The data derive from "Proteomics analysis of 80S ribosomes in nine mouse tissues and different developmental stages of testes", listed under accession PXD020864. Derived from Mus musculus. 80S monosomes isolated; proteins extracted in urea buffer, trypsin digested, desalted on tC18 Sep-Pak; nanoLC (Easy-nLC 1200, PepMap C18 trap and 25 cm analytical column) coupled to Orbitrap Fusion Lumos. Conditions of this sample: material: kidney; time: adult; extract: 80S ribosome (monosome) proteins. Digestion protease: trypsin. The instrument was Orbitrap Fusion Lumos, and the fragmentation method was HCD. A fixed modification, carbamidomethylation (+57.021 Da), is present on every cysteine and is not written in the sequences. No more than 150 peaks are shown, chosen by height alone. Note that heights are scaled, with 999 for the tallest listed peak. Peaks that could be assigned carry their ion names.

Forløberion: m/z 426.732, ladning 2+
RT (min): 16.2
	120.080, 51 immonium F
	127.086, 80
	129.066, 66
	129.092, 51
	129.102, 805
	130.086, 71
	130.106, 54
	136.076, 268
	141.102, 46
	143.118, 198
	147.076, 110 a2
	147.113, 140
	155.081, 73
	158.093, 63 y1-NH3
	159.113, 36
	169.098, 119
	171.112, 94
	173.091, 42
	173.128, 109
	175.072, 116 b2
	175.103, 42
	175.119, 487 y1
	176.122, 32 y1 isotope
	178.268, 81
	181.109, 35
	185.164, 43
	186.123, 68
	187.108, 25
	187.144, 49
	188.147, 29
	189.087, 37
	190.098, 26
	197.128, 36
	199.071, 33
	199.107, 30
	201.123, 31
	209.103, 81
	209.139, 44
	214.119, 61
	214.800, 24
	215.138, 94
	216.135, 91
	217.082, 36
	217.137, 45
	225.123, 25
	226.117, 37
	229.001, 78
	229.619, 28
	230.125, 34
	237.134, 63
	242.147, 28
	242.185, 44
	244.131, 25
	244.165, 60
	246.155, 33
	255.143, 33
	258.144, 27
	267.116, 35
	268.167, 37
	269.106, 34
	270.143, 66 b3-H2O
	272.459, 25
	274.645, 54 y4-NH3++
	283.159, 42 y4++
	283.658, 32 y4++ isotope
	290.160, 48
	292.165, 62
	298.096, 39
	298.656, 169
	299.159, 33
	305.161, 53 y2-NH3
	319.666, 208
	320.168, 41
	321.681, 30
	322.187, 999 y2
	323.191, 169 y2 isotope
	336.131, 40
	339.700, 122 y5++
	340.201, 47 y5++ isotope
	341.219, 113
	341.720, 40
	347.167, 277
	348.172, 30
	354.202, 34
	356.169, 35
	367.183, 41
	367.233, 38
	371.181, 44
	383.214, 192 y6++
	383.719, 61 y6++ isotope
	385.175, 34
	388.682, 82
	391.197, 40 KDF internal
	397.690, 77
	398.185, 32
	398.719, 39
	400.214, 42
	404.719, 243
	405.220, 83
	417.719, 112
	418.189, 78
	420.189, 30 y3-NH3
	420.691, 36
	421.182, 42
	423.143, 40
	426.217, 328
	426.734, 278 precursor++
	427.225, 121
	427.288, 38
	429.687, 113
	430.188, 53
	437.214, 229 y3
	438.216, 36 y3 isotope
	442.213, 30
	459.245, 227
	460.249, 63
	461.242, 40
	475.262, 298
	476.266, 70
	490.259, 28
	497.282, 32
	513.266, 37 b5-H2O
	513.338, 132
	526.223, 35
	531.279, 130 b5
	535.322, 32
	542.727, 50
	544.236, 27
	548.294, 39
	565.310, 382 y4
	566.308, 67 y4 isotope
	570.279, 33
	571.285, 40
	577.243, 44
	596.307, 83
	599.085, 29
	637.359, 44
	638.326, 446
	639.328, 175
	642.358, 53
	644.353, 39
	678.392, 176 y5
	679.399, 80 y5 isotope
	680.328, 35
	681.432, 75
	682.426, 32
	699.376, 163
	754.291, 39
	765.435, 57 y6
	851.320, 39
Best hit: SSLKDFR
Conf.: almost certain
Alternative assignments: n/a
Calculated mass: 851.4501 Da
Intensity explained: 31%
Measured neutral mass: 851.449 Da
Order not fixed by the main ion series: none